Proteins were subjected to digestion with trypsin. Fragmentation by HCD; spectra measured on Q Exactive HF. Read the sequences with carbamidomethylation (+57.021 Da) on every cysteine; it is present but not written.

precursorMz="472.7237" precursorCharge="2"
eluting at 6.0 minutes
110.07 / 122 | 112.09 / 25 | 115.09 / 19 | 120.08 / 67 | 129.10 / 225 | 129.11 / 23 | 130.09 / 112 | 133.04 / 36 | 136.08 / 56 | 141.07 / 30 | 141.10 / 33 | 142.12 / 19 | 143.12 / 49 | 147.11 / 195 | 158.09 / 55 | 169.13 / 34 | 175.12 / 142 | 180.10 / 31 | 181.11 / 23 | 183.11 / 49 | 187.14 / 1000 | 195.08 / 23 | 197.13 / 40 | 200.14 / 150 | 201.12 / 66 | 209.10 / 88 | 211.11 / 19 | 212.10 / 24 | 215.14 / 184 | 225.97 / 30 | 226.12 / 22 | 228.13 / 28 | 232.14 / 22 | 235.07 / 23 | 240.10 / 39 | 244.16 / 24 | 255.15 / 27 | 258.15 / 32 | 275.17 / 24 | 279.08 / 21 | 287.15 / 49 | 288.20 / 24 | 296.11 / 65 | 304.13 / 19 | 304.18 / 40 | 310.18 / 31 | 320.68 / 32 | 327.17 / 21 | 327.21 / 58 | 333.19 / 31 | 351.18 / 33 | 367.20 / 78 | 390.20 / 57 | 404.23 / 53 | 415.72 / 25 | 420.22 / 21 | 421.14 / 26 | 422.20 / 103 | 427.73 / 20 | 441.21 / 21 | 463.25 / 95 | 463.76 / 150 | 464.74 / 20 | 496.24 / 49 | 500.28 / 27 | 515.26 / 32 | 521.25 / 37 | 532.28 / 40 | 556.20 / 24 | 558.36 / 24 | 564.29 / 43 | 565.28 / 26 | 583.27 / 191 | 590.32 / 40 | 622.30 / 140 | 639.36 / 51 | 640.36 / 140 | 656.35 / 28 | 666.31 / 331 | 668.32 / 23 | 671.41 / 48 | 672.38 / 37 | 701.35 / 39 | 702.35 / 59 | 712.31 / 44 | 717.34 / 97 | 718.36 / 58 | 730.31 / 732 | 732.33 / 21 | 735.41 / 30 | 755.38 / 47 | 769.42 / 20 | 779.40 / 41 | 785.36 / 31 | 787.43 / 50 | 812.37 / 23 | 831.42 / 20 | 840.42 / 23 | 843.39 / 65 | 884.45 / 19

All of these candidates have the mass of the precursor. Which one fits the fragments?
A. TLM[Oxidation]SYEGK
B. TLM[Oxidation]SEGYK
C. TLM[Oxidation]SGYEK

Best fit: B
A count of matched b and y ions gives 7 for A, 9 for B and 7 for C.

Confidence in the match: near certain, 99%
Annotation: 187.14 is a2; 730.31 is y6; 666.31 is y6-CH4SO; 129.10 is y1-H2O; 147.11 is y1; 583.27 is y5; 215.14 is b2; 130.09 is y1-NH3; 422.20 is y7 2+; 367.20 is y3; 843.39 is y7; 390.20 is y7-CH4SO 2+; 136.08 is imm Y; 496.24 is y4; 779.40 is y7-CH4SO; 197.13 is b2-H2O; 310.18 is y2; 421.14 is internal M[Oxidation]SEG; 235.07 is internal M[Oxidation]S